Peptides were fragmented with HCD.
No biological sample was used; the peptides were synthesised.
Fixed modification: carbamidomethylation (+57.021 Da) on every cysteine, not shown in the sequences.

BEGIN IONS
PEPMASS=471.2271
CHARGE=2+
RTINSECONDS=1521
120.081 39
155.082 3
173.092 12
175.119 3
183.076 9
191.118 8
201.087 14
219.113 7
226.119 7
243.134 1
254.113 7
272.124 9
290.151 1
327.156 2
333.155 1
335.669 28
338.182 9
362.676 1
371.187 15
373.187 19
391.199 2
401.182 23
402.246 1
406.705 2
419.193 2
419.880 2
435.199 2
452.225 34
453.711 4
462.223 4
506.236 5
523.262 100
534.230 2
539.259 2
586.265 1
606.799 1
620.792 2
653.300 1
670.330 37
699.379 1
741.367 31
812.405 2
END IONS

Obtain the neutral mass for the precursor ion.
940.440 Da, obtained as 2 × (m/z − 1.00728).

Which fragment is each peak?
m/z 120.081: Imm-F
m/z 173.092: a2
m/z 175.119: y1
m/z 183.076: b2-H2O
m/z 191.118: int AF-CO
m/z 201.087: b2
m/z 219.113: int AF
m/z 254.113: b3-H2O
m/z 272.124: b3
m/z 290.151: int AAF
m/z 327.156: y5-NH3(2+)
m/z 333.155: int FAN
m/z 335.669: y5(2+)
m/z 338.182: y2
m/z 362.676: y6-NH3(2+)
m/z 371.187: y6(2+)
m/z 391.199: a4
m/z 401.182: b4-H2O
m/z 406.705: y7(2+)
m/z 419.193: b4
m/z 435.199: y3-NH3
m/z 452.225: y3
m/z 462.223: p-H2O(2+)
m/z 506.236: y4-NH3
m/z 523.262: y4
m/z 586.265: b6-H2O
m/z 653.300: y5-NH3
m/z 670.330: y5
m/z 741.367: y6
m/z 812.405: y7

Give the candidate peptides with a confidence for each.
{"EAAFANYR": "99%"}

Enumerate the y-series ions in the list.
y1, y2, y3, y4, y5, y6 and y7.

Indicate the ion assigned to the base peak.
For m/z 523.262, the assignment is y4: the last 4 residues (ANYR), charge 1+.

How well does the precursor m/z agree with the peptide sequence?
The deviation from the calculated m/z of 471.2274 is -0.7 ppm.